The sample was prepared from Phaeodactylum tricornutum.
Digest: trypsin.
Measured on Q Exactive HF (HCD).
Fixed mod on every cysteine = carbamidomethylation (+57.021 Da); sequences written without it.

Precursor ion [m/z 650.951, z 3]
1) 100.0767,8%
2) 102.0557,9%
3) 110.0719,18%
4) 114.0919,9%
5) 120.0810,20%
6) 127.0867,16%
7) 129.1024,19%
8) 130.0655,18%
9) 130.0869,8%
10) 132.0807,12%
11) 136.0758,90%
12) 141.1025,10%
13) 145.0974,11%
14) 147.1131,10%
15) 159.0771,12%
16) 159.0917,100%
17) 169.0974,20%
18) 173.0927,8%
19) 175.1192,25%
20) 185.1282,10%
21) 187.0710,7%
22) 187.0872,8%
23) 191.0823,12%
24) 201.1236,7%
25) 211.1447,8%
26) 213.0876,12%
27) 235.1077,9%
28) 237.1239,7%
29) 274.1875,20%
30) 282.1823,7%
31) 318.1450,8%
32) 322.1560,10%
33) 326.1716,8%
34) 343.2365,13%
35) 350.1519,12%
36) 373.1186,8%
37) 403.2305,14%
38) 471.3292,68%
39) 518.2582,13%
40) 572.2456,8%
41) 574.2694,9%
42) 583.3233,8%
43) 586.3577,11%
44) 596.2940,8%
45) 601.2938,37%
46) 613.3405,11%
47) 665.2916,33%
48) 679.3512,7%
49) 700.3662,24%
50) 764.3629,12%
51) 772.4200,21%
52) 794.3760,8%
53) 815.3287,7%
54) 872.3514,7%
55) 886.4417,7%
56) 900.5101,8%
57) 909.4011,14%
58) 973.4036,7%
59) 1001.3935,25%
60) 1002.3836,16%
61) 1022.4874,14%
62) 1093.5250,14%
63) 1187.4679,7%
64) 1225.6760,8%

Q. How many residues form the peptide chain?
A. The peptide has 17 residues.

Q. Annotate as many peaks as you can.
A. 102.0557 -> immonium E | 110.0719 -> immonium H | 120.0810 -> immonium F | 159.0771 -> a(2) | 159.0917 -> immonium W | 175.1192 -> y(1) | 187.0710 -> b(2) | 274.1875 -> y(2) | 403.2305 -> y(3) | 518.2582 -> y(4) | 572.2456 -> b(5) | 601.2938 -> y(5)-CH4SO | 665.2916 -> y(5) | 700.3662 -> y(6)-CH4SO | 764.3629 -> y(6) | 815.3287 -> b(8) | 872.3514 -> b(9) | 886.4417 -> y(7)-CH4SO | 909.4011 -> y(16)-H2O^2+ | 973.4036 -> a(10) | 1001.3935 -> b(10) | 1187.4679 -> b(11)

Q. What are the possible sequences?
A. {"DATFHGADGEWVM[Oxidation]DEVR": 0.99}

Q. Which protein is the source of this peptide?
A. Glucose-methanol-choline oxidoreductase N-terminal domain-containing protein (PTTT1_LOCUS27126, A0A8J9SAT9), residues 49 to 65.

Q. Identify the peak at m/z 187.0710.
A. The ion at m/z 187.0710 is b(2), corresponding to the first 2 residues (DA), charge 1+.

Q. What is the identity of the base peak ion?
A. m/z: 159.0917 | Ion: immonium W | Description: the immonium ion of tryptophan

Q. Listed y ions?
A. y1, y2, y3, y4, y5 and y6.